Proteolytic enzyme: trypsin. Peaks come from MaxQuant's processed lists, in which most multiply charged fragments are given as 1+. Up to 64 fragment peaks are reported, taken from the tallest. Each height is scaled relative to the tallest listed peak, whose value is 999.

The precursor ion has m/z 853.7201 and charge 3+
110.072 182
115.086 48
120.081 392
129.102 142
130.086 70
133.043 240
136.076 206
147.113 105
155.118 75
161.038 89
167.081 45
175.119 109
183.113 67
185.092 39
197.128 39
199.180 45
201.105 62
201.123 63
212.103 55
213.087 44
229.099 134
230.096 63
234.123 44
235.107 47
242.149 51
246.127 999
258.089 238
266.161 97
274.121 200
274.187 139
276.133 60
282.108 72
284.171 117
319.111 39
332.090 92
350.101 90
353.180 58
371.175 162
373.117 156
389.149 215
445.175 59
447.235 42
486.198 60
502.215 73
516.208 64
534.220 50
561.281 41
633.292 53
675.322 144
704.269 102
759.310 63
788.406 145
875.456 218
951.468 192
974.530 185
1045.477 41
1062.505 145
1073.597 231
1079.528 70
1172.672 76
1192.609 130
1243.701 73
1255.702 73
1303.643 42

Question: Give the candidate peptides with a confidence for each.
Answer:
#1 C(+57.02)IDPC(+57.02)LMSDFQLQYLNNYHK | 99%

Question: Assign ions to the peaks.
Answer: y1 147.113, y2 284.171, y3 447.235, y4 561.281, y5 675.322, y6 788.406, y7 951.468, y8 1079.528, y9 1192.609, b2 274.121, b3 389.149, b4 486.198, b6 759.310, y1-H2O 129.102, y1-NH3 130.086, y2-H2O 266.161, y8-NH3 1062.505, y10-NH3 1303.643, a1 133.043, a2 246.127, int DP-CO 185.092, int DP 213.087, int PC(+57.02)-CO 230.096, int QL 242.149, int PC(+57.02) 258.089, int FQ 276.133, int PC(+57.02)L 371.175, int DPC(+57.02) 373.117, int PC(+57.02)LM 502.215, int PC(+57.02)LMSD 704.269, Imm-H 110.072, Imm-F 120.081, Imm-Y 136.076

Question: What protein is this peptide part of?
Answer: Xaa-Pro aminopeptidase ApepP (LOC118280984, A0A9R0EZF7, Spodoptera frugiperda), residues 658 to 677 (shared; other genes: 1).